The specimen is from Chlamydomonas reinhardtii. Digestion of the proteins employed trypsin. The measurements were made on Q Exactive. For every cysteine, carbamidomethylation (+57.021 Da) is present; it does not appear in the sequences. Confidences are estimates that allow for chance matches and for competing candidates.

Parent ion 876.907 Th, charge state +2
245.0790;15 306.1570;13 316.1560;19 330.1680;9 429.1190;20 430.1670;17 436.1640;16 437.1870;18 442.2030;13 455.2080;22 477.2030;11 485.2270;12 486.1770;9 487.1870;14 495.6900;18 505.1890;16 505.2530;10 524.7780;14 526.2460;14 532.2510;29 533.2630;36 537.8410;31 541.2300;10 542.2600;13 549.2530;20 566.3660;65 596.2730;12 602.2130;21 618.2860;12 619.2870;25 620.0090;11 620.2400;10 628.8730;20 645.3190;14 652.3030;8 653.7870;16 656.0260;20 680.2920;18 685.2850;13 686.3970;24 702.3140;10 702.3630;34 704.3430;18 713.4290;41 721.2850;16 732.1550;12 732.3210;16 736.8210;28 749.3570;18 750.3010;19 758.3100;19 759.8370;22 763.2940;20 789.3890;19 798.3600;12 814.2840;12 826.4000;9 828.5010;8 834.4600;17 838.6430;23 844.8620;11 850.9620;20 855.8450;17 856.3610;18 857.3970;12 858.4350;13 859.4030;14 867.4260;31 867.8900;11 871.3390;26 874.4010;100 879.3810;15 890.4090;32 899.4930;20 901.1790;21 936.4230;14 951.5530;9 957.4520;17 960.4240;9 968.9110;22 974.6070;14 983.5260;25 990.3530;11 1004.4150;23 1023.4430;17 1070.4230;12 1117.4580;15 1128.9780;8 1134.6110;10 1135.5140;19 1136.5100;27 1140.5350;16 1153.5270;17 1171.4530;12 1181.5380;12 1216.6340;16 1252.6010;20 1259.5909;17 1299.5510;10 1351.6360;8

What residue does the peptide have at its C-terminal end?
Arginine (R)

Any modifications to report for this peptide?
Yes, the peptide is modified: oxidation on M2 and deamidation on N9.

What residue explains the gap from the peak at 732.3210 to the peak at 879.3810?
It works out to 147.0600, which fits phenylalanine (F) (residue mass 147.0684).

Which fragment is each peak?
306.1570 -> y2 +MR, 532.2510 -> y4 +PE, 702.3630 -> y6 +GL, 874.4010 -> y8 +GN[Deamidated], 1135.5140 -> y10 +NF, 505.1890 -> b4, 618.2860 -> b5 +I, 732.3210 -> b6 +N, 879.3810 -> b7 +F, 936.4230 -> b8 +G, 857.3970 -> y8-NH3, 487.1870 -> b4-H2O, 867.8900 -> parent-H2O 2+, 1136.5100 -> y10 iso1

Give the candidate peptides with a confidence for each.
IM[Oxidation]DEINFGN[Deamidated]GLPEMR 0.98